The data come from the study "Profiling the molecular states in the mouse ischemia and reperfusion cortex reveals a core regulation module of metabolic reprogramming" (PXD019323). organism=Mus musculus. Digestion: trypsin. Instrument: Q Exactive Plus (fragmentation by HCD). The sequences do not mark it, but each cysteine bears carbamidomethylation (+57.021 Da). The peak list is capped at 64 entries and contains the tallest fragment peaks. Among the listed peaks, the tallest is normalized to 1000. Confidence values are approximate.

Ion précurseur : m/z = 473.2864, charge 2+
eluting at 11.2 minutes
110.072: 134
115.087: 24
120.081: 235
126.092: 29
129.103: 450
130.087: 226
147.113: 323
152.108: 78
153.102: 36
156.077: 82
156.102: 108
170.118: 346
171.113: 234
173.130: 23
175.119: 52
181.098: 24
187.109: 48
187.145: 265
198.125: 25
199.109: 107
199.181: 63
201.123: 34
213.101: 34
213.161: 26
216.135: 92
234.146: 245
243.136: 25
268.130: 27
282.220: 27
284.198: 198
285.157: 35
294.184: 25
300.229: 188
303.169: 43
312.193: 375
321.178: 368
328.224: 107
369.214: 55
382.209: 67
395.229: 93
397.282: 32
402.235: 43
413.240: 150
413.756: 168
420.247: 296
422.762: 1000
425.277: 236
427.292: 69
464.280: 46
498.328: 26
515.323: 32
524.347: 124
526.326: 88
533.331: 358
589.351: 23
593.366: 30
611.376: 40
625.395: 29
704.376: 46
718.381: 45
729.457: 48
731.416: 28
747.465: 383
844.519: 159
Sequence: TPK(+86.04)IVSSK
Probability correct: 90%
Modified residues: hydroxyisobutyrylation on K3 | Theoretical neutral mass: 944.5542 Da | Share of listed intensity explained: 76% | Bonds covered: 7 of 7 | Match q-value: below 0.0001 | Order not shown by the fragments: none
Fragment annotation:
110.072: 134 [unassigned]
115.087: 24 [unassigned]
120.081: 235 [unassigned]
126.092: 29 [unassigned]
129.103: 450 [y1-18]
130.087: 226 [y1-17]
147.113: 323 [y1]
152.108: 78 [unassigned]
153.102: 36 [unassigned]
156.077: 82 [unassigned]
156.102: 108 [unassigned]
170.118: 346 [unassigned]
171.113: 234 [a2]
173.130: 23 [unassigned]
175.119: 52 [unassigned]
181.098: 24 [b2-18]
187.109: 48 [VS internal]
187.145: 265 [unassigned]
198.125: 25 [unassigned]
199.109: 107 [b2]
199.181: 63 [unassigned]
201.123: 34 [unassigned]
213.101: 34 [unassigned]
213.161: 26 [IV internal]
216.135: 92 [y2-18]
234.146: 245 [y2]
243.136: 25 [unassigned]
268.130: 27 [unassigned]
282.220: 27 [unassigned]
284.198: 198 [PK(+86.04)-28 internal]
285.157: 35 [unassigned]
294.184: 25 [unassigned]
300.229: 188 [K(+86.04)I-28 internal]
303.169: 43 [y3-18]
312.193: 375 [PK(+86.04) internal]
321.178: 368 [y3]
328.224: 107 [K(+86.04)I internal]
369.214: 55 [unassigned]
382.209: 67 [unassigned]
395.229: 93 [b3-18]
397.282: 32 [unassigned]
402.235: 43 [y4-18]
413.240: 150 [b3]
413.756: 168 [y7-18^2]
420.247: 296 [y4]
422.762: 1000 [y7^2]
425.277: 236 [PK(+86.04)I internal]
427.292: 69 [K(+86.04)IV internal]
464.280: 46 [parent-18^2]
498.328: 26 [a4]
515.323: 32 [y5-18]
524.347: 124 [PK(+86.04)IV internal]
526.326: 88 [b4]
533.331: 358 [y5]
589.351: 23 [unassigned]
593.366: 30 [unassigned]
611.376: 40 [PK(+86.04)IVS internal]
625.395: 29 [b5]
704.376: 46 [unassigned]
718.381: 45 [unassigned]
729.457: 48 [y6-18]
731.416: 28 [unassigned]
747.465: 383 [y6]
844.519: 159 [y7]